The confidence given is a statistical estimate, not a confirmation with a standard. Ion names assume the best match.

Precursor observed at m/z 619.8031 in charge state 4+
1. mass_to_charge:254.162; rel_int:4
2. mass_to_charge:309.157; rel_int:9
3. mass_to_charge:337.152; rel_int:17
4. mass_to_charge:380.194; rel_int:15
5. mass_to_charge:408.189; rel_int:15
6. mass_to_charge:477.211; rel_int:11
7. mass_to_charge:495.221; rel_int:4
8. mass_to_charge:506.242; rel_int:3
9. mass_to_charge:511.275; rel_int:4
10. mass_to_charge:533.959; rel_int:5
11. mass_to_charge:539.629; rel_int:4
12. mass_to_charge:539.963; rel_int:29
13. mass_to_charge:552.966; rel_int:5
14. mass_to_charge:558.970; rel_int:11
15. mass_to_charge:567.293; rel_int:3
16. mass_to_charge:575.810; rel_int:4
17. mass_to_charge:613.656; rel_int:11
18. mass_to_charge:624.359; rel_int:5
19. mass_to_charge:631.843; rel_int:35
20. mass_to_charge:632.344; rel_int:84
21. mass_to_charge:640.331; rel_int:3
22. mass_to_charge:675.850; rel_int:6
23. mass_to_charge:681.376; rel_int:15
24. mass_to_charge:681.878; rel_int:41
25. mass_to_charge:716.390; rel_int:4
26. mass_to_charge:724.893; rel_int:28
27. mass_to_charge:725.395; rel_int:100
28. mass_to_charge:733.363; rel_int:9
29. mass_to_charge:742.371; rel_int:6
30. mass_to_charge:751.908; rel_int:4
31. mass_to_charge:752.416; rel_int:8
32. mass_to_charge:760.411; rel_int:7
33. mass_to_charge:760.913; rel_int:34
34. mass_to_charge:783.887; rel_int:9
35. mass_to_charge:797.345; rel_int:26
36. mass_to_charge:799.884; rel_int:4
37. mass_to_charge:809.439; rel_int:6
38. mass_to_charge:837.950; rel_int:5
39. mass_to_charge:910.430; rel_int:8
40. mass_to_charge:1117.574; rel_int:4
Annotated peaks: {"511.275": "y4+", "624.359": "y5+ +L", "752.416": "y6+ +Q", "575.810": "y10++", "640.331": "y11++ +E", "675.850": "y12++ +A", "733.363": "y13++ +D", "783.887": "y14++ +T", "254.162": "b2+ +RP", "567.293": "b5+ +SPE", "797.345": "b7+ +DD", "910.430": "b8+ +L", "506.242": "b9++ +T"}
Rank 1: RPSPEDDLTDAENGNIQLQAHR
Confidence: 0.99
Molecular formula: C101H162N34O39
Explained intensity: 15%
Cleavages seen: 11 of 21
Neutral mass: 2475.183 Da
Order not shown by the fragments: R1-P2, S3-E5, N13-I16, Q19-R22

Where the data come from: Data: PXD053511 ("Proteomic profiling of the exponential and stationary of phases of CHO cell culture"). The sample comes from Cricetulus griseus. The proteins were cleaved with trypsin. These are HCD spectra acquired on Orbitrap Eclipse.